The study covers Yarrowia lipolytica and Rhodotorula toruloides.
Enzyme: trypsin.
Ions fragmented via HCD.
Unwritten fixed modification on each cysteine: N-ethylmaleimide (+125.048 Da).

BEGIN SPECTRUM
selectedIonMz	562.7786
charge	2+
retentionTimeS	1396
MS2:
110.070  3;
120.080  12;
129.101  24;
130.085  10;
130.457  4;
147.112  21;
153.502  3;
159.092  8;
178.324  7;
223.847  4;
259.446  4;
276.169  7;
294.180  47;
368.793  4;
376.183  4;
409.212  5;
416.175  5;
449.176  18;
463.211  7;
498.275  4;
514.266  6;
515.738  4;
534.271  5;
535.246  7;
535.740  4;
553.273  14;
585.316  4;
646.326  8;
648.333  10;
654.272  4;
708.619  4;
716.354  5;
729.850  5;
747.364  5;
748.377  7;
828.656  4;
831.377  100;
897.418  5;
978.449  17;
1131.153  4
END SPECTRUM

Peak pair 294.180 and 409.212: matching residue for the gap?
Gap of 115.032 observed, consistent with residue mass 115.027 for aspartate (D).

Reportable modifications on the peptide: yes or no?
No, there is none to report.

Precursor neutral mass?
Using (m/z − 1.00728) × 2, the mass is 1123.543 Da.

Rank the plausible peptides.
- ARGQTAMDFK	0.99

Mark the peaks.
mz,ion
120.080,Imm-F
129.101,y1-H2O
130.085,y1-NH3
147.112,y1
276.169,y2-H2O
294.180,y2
409.212,y3
514.266,b5
585.316,b6
716.354,b7
831.377,b8
897.418,y8
978.449,b9

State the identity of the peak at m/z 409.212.
The peak at m/z 409.212 is assigned to y3, which represents the last 3 residues (DFK), charge 1+.

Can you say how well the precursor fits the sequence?
-1.6 ppm, based on a calculated m/z of 562.7795.

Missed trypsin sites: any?
The peptide has 1, after R2.